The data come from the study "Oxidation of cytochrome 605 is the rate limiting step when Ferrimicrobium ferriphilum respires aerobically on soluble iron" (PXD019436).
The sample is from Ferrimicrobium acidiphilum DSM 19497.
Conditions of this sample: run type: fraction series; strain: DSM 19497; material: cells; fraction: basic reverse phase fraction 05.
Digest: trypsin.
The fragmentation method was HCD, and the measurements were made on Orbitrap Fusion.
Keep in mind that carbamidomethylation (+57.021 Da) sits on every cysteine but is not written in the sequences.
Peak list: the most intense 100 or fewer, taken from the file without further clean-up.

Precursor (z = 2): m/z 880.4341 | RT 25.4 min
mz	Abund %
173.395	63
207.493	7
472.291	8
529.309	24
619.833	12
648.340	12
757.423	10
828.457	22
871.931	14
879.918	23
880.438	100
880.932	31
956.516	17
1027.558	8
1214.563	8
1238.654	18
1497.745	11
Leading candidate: VYDSGPNAQAEVGPVTR (confidence 0.99)
Formula: C75H118N22O27
Explained intensity: 74%
Bond coverage: 9 of 16
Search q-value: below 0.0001
Protein match: Leucine-binding protein domain-containing protein (FEAC_21700, A0A0D8FSZ8)
Species: Ferrimicrobium acidiphilum
Observed mass: 1758.854 Da
Specificity: one end was not made by the enzyme
Residues whose order the peaks leave open: V1-Y2, D3-S4, P6-N7, E11-V12, P14-R17
Peak labels:
472.291: y4
529.309: y5
619.833: y12 2+
648.340: y13 2+
757.423: y7
828.457: y8
871.931: prec-NH3 2+
880.438: prec 2+
880.932: prec 2+ M+1
956.516: y9
1027.558: y10
1238.654: y12
1497.745: y15